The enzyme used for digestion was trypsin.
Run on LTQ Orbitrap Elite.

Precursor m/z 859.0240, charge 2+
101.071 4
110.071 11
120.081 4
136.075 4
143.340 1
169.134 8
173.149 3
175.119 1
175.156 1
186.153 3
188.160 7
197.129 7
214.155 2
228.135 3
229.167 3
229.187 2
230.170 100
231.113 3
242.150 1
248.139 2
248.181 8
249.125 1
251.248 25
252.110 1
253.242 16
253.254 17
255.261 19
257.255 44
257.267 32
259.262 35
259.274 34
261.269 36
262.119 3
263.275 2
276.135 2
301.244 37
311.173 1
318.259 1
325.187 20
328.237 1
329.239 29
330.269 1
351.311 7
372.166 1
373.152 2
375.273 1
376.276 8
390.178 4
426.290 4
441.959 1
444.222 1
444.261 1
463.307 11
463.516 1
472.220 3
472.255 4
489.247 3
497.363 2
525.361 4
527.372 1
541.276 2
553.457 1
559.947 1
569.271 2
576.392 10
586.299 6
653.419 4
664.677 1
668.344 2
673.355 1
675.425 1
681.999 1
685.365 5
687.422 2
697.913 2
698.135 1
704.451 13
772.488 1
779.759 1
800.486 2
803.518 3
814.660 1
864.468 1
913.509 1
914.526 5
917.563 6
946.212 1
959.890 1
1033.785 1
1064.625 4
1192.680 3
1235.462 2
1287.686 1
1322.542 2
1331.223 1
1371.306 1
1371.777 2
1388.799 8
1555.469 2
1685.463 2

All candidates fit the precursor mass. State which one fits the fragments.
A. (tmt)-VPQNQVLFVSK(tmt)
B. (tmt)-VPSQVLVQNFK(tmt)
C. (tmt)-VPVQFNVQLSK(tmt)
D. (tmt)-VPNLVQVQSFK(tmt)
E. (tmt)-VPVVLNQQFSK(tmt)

C ((tmt)-VPVQFNVQLSK(tmt)). The b and y ions that match come to 5 for A, 4 for B, 15 for C, 6 for D and 7 for E.

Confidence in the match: high, 99%
Fragment ions:
230.170 → intact tag
301.244 → a1
329.239 → b1
325.187 → int PVQ
704.451 → y4
463.307 → y2
576.392 → y3
1388.799 → y10
376.276 → y1
586.299 → int PVQFN
917.563 → y6
685.365 → int PVQFNV
914.526 → b6
101.071 → immonium Q
525.361 → b3
426.290 → b2
653.419 → b4
472.255 → int PVQF
1064.625 → y7
120.081 → immonium F
390.178 → int QFN
803.518 → y5
489.247 → int VQFN
1192.680 → y8
497.363 → a3
687.422 → y4-NH3
1371.777 → y10-NH3
800.486 → b5
772.488 → a5